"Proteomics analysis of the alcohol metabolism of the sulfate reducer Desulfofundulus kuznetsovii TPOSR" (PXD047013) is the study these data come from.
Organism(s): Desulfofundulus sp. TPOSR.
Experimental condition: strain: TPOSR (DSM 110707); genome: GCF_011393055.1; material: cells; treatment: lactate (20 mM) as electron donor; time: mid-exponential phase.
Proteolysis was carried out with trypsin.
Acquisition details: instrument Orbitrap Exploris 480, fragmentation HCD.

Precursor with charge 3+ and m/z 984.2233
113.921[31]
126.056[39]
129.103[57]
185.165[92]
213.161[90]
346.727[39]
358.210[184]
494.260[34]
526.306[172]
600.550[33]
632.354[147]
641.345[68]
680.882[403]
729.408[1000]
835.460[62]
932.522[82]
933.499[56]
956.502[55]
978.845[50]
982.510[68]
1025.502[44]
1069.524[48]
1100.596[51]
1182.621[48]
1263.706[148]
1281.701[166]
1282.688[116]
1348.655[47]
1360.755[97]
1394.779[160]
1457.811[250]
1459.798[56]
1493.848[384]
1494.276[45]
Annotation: 358.210 [y3 +PNK]; 526.306 [y5 +PA]; 1263.706 [y12]; 632.354 [y12++]; 1360.755 [y13 +P]; 680.882 [y13++]; 1457.811 [y14 +P]; 729.408 [y14++]; 213.161 [b2 +LV]; 1281.701 [b12]; 641.345 [b12++]; 1394.779 [b13 +I]; 1493.848 [b14 +V]; 129.103 [y1-H2O]; 185.165 [a2]
Best hit: LVLSVGYSHPVEIVPPPGLEIEVPAPNK
Assignment confidence: fairly confident
PTMs: none | Formula: C138H220N32O39 | Calculated mass: 2949.6215 Da | Bond coverage: 8 of 27 | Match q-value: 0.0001 | Source protein: Large ribosomal subunit protein uL6 (rplF, A0A1M6G997) | Residues: 104-131 | Neutral mass: 2949.648 Da